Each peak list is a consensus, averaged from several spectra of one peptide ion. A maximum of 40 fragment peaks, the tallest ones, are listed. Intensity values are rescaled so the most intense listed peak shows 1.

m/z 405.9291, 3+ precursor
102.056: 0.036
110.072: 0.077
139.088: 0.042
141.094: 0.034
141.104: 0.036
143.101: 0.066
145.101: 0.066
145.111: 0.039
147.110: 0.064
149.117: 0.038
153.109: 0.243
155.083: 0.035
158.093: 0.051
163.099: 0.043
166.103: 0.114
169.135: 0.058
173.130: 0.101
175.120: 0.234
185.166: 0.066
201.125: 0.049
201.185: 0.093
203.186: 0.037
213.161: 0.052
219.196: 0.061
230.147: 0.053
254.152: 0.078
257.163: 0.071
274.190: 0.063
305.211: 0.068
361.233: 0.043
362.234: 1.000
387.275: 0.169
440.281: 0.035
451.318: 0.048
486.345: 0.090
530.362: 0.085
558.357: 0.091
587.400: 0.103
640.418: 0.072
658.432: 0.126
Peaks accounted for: y1 = 175.120; y2 = 274.190; y3 = 387.275; y4 = 486.345; y5 = 587.400; y6 = 658.432; b1 = 362.234; b3 = 558.357; y1-NH3 = 158.093; y2-NH3 = 257.163; y6-H2O = 640.418; a3 = 530.362; TV-CO internal = 173.130; VL-CO internal = 185.166; TV internal = 201.125; VL internal = 213.161; whole tag = 305.211
Leading candidate: (itraq8)-GPVATVLVR, almost certain
PTMs: an iTRAQ 8-plex tag on the N-terminus
Formula: C48[13C]7H98N15[15N]O14
Theoretical neutral mass: 1214.7654 Da
Backbone bonds with an ion: 7 of 8

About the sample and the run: The sample comes from Escherichia coli. Ions fragmented via HCD.